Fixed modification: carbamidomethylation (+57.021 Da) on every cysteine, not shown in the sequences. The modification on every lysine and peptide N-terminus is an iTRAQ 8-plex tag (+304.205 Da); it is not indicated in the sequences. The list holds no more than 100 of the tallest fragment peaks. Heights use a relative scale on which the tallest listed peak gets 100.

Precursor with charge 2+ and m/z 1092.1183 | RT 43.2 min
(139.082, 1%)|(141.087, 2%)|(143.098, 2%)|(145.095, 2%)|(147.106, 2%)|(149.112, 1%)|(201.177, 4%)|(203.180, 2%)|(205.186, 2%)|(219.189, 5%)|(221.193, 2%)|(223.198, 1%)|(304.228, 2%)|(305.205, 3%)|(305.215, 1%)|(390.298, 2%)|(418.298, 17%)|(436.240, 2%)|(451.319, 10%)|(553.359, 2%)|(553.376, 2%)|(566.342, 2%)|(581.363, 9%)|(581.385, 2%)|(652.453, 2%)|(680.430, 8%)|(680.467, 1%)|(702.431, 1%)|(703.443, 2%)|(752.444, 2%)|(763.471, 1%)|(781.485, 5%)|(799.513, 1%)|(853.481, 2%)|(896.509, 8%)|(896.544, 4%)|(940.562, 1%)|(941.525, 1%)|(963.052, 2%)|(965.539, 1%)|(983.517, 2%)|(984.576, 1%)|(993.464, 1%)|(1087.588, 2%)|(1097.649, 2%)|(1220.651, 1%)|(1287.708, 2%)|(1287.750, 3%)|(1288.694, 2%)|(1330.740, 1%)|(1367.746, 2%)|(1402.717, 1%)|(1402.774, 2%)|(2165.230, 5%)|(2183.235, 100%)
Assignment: LYVTN[Deamidated]SLFSTWDK (99%)
Modifications: deamidation on N5 | Elemental formula: C88[13C]14H155N21[15N]2O29 | Matched intensity: 31% | Backbone bonds with an ion: 10 of 12 | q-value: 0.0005 | Precursor neutral mass: 2182.222 Da
Fragment assignments: {"intact tag": 305.215, "a1": 390.298, "b1": 418.298, "y1": 451.319, "a2": 553.359, "y2": 566.342, "b2": 581.363, "b3": 680.430, "b4-H2O": 763.471, "b4": 781.485, "y4": 853.481, "b5": 896.509, "b6-H2O": 965.539, "b6": 983.517, "y6": 1087.588, "y8": 1287.708, "b9": 1330.740, "y9": 1402.717}

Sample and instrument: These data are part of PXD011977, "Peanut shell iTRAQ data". Species: Arachis hypogaea. Experimental condition: run type: fraction series; material: shell; extract: high-pH reversed-phase peptide fraction; itraq channels: mixed treatment conditions. The digesting enzyme was trypsin. Spectrometer: TripleTOF 5600.